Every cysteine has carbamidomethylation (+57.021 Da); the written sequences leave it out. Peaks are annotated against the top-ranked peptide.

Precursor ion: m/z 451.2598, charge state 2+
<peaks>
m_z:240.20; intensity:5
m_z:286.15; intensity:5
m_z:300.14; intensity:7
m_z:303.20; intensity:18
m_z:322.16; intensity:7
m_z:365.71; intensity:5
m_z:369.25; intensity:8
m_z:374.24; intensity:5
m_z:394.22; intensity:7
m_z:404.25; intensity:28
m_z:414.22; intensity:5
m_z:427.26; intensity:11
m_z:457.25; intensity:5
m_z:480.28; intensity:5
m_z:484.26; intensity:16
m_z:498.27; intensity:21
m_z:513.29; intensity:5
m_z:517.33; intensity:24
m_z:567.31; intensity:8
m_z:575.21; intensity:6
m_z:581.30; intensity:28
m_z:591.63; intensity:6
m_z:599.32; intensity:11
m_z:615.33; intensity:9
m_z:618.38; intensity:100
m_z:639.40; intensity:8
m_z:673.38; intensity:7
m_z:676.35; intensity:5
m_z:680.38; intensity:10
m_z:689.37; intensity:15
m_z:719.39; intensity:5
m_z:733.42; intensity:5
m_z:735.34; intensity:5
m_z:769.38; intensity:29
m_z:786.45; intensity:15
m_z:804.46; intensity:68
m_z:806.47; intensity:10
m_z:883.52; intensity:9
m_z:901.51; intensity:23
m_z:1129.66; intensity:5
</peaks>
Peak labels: y3+ at 303.20, y4+ at 404.25, y5+ at 517.33, y6+ at 618.38, y7+ at 804.46, b4+ at 498.27, b5+ at 599.32, y7-H2O+ at 786.45, y7-NH3++ at 394.22, b5-H2O+ at 581.30, b6-H2O+ at 680.38
Interpretation: PWTLTVGK
How sure: 0.99
Competing matches: none close
Mods: none
Chemical formula: C43H68N10O11
Theoretical neutral mass: 900.5069 Da
Mass error: -2.1 ppm
Bonds covered: 5 of 7
Protein: Hypothetical lipoprotein (Fjoh_0405, A5FMX3)
Observed mass: 900.505 Da
Termini: one end was not made by the enzyme
Order taken from the database: V6-K8

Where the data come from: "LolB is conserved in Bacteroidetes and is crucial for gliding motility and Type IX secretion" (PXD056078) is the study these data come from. The biological source of the sample is Flavobacterium johnsoniae. Peptides were generated by digestion with trypsin. Note that the instrument was timsTOF Pro.